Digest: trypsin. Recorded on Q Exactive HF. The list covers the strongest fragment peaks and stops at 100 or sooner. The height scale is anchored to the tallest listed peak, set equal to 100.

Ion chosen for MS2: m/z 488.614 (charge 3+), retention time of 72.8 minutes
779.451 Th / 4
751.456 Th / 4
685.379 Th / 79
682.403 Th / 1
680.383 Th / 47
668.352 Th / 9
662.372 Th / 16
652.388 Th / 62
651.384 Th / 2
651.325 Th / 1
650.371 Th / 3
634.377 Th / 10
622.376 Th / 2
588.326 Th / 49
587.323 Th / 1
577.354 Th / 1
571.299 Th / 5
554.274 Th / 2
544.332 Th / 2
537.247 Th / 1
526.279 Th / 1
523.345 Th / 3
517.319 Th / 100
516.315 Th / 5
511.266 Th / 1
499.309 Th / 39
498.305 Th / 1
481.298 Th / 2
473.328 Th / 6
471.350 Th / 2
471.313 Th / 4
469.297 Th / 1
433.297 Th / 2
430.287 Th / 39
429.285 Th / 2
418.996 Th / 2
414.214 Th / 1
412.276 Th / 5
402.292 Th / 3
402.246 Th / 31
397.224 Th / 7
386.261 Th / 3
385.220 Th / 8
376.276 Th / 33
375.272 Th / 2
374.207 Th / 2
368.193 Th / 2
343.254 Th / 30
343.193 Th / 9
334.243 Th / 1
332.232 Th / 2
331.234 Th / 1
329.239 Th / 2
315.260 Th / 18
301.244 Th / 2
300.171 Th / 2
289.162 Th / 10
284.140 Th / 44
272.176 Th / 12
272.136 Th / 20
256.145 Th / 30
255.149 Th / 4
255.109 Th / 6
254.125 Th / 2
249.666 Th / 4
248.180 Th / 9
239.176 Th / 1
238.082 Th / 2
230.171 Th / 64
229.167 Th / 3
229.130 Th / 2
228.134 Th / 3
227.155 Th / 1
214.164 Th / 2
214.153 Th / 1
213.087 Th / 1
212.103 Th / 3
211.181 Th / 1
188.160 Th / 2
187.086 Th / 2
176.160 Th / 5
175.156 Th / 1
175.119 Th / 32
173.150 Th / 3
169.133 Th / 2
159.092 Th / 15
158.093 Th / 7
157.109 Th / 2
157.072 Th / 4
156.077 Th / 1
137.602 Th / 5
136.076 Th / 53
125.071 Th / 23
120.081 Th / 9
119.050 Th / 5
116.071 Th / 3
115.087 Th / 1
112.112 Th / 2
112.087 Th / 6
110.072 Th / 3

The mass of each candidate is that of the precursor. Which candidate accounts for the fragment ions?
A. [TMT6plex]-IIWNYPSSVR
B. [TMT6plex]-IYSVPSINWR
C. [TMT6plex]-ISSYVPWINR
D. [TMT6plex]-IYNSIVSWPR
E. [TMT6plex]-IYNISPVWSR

[TMT6plex]-ISSYVPWINR (C). The matched b and y ions number 2 for A, 3 for B, 11 for C, 3 for D and 2 for E.

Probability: 0.99
Peak assignments:
y1+: 175.12
y2+: 289.16
y3+: 402.25
y4+: 588.33
y5+: 685.38
y5++: 343.19
b1+: 343.25
b2+: 430.29
b3+: 517.32
b4+: 680.38
b5+: 779.45
y1-H2O+: 157.11
y1-NH3+: 158.09
y2-NH3+: 272.14
y3-NH3+: 385.22
y4-NH3+: 571.30
y5-NH3+: 668.35
b2-H2O+: 412.28
b3-H2O+: 499.31
b4-H2O+: 662.37
a1+: 315.26
a2+: 402.29
a4+: 652.39
a5+: 751.46
internal IN: 228.13
internal PW-CO: 256.15
internal WI-CO: 272.18
internal PW: 284.14
internal WI: 300.17
internal PWI: 397.22
internal WIN: 414.21
internal PWIN: 511.27
immonium R-NH3: 112.09
immonium Y: 136.08
immonium W: 159.09
intact tag: 230.17